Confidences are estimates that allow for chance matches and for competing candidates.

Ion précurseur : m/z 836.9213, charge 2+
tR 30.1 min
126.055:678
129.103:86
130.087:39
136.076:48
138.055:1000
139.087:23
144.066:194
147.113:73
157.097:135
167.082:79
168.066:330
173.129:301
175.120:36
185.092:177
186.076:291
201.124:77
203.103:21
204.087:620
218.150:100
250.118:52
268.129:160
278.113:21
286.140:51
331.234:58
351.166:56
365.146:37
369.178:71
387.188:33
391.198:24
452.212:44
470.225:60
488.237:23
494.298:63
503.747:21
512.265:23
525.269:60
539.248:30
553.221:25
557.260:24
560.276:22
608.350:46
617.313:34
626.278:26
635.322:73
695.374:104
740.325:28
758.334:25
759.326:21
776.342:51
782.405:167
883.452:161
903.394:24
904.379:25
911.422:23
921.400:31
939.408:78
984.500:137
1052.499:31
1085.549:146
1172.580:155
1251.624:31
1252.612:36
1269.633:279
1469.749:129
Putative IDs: {"TVPSTTTSSNYLAK with O-linked sugar of composition HexNAc1 (+203.079 Da) (unlocalised)": "90%"}
Observed mass: 1671.828 Da
Ion assignments:
m/z 129.103: y1-H2O
m/z 130.087: y1-NH3
m/z 136.076: imm Y
m/z 138.055: ox HexNAc fragment
m/z 144.066: ox HexNAc fragment
m/z 147.113: y1
m/z 157.097: int(PS-CO)
m/z 167.082: int(PS-H2O)
m/z 168.066: ox HexNAc-2H2O
m/z 173.129: a2
m/z 185.092: int(PS)
m/z 186.076: ox HexNAc-H2O
m/z 201.124: b2
m/z 203.103: int(TT)
m/z 204.087: ox HexNAc
m/z 218.150: y2
m/z 250.118: int(NY-CO)
m/z 268.129: int(PST-H2O)
m/z 278.113: int(NY)
m/z 286.140: int(PST)
m/z 331.234: y3
m/z 365.146: int(SNY)
m/z 387.188: int(PSTT)
m/z 391.198: int(NYL)
m/z 488.237: int(PSTTT)
m/z 494.298: y4
m/z 635.322: y12(2+)
m/z 695.374: y6
m/z 782.405: y7
m/z 883.452: y8
m/z 984.500: y9
m/z 1085.549: y10
m/z 1172.580: y11
m/z 1251.624: y12-H2O
m/z 1252.612: b12
m/z 1269.633: y12
m/z 1469.749: Y0

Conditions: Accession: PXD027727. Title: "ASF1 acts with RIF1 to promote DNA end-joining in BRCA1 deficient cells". Sampled organism(s): Homo sapiens. The sample: strain: HEK293T; material: cells; genotype: overexpression of SFB-tagged ASF1A; treatment: bait: SFB-ASF1A; extract: tandem affinity purification. Protease for the digest: trypsin. Mass spectrometer Q Exactive HF, fragmentation HCD.